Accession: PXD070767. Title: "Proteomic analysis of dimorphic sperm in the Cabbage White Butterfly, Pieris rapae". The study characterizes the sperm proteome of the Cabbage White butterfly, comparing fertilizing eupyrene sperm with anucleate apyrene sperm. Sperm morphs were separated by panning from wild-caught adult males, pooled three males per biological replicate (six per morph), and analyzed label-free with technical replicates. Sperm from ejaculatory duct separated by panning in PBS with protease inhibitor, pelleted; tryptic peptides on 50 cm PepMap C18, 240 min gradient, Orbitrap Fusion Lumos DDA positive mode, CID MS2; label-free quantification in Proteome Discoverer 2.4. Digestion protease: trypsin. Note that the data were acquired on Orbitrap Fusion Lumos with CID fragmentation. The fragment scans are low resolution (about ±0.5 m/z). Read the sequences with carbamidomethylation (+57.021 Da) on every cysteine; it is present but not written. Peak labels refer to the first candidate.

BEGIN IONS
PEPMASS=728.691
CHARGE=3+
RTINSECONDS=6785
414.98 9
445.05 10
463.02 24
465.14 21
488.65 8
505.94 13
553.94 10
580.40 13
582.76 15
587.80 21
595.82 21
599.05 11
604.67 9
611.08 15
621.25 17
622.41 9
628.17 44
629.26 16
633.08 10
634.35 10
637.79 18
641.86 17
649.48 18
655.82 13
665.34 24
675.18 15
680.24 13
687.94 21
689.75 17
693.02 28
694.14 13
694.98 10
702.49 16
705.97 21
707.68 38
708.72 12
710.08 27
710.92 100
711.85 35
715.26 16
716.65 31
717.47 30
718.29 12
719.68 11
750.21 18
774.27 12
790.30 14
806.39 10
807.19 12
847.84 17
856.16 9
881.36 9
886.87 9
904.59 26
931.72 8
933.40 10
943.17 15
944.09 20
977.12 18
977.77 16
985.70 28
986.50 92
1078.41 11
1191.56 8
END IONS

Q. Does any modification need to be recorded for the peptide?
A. Yep: oxidation on M16.

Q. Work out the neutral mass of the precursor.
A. 2183.051 Da, the result of (m/z minus 1.00728) times 3.

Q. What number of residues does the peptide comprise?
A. 18 amino acid residues.

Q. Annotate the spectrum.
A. y4 465.14 | y5 +Y 628.17 | y7 +DI 856.16 | y8 +S 943.17 | y9(2+) +Y 553.94 | y13(2+) 774.27 | y14(2+) +F 847.84 | y15(2+) +L 904.59 | b6 750.21 | b9 +SQL 1078.41 | b10(2+) +Y 621.25 | y5+i 629.26

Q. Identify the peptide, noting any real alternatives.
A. NVYLFISQLYSDIYNM[Oxidation]GK
Estimated confidence: high, 98%